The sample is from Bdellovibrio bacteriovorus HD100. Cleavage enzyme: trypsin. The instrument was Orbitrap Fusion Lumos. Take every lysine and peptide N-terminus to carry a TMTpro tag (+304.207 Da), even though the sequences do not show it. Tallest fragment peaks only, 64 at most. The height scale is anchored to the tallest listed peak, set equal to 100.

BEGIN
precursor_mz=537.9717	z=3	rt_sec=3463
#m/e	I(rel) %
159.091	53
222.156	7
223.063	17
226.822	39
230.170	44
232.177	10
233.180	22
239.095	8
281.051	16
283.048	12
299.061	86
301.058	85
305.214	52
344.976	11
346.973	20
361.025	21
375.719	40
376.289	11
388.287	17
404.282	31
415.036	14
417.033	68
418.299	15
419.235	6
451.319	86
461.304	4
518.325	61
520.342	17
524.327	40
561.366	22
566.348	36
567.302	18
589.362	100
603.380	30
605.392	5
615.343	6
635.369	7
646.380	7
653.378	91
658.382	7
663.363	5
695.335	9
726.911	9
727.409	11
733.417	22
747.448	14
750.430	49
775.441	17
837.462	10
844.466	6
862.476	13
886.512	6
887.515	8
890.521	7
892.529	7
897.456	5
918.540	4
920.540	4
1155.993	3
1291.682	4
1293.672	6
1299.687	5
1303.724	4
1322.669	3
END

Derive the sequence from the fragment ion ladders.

Precursor m/z 537.9717 at 3+ works out to 1610.893 Da neutral mass.

y-ion series, C-terminus onward, starting at 19.018 (water plus a proton):
y1 451.319: +432.301 = K(+304.21)
y2 566.348: +115.029 = D
y3 653.378: +87.030 = S
y4 750.430: +97.052 = P
y5 837.462: +87.032 = S
Step from the last y ion to MH+: 774.44 = a gap, left open

b series, read from the N-terminus, beginning at a proton (1.007):
b1 404.282: +403.275 = V with the terminal +304.21
b2 518.325: +114.043 = N
b3 589.362: +71.037 = A
b4 775.441: +186.079 = W
b5 862.476: +87.035 = S

The spectrum matches VNAWSPSDK, whose calculated mass is 1610.891 Da.

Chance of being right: 0.99
Assigned peaks: b3+ 589.36 | y3+ 653.38 | y1+ 451.32 | b2+ 518.33 | immonium W 159.09 | whole tag 305.21 | y4+ 750.43 | y4++ 375.72 | y2+ 566.35 | b1+ 404.28 | a3+ 561.37 | b4+ 775.44 | a4+ 747.45 | b5+ 862.48 | a1+ 376.29 | y5+ 837.46 | y3-H2O+ 635.37 | b5-H2O+ 844.47 | y5++ 419.24